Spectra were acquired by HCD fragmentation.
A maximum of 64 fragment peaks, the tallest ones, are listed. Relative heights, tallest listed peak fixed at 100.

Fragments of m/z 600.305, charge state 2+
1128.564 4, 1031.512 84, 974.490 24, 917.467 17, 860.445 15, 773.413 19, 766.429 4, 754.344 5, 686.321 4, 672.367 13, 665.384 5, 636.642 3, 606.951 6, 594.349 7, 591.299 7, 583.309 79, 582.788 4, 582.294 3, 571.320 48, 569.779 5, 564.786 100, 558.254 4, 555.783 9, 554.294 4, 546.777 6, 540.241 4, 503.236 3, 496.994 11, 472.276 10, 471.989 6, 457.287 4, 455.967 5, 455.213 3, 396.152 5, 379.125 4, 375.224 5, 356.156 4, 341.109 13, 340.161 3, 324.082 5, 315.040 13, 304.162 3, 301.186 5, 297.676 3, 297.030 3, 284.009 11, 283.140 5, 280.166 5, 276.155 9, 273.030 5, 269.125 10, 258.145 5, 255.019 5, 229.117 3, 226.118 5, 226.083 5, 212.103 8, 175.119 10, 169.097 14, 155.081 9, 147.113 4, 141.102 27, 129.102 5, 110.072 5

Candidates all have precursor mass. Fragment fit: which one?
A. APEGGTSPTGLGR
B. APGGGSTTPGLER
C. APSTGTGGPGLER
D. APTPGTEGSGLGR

The answer is B. Matched b and y ions per candidate: 5 for A, 15 for B, 7 for C and 5 for D.

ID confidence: secure, 99%
Identified fragments: 141.102 (a2), 155.081 (int(PG)), 169.097 (b2), 175.119 (y1), 212.103 (int(PGG)), 226.118 (b3), 269.125 (int(PGGG)), 283.140 (b4), 304.162 (y2), 340.161 (b5), 356.156 (int(PGGGS)), 554.294 (y5-NH3), 555.783 (y12-H2O²⁺), 564.786 (y12²⁺), 571.320 (y5), 591.299 (parent-H2O²⁺), 672.367 (y6), 773.413 (y7), 860.445 (y8), 917.467 (y9), 974.490 (y10), 1031.512 (y11), 1128.564 (y12)
Probable second peptide in the scan: ENDMAQSLHSDTADDTAHRPGK (4+, m/z 599.77): 147.113 (y1), 301.186 (y3), 457.287 (y4), 594.349 (y5), 665.384 (y6), 766.429 (y7)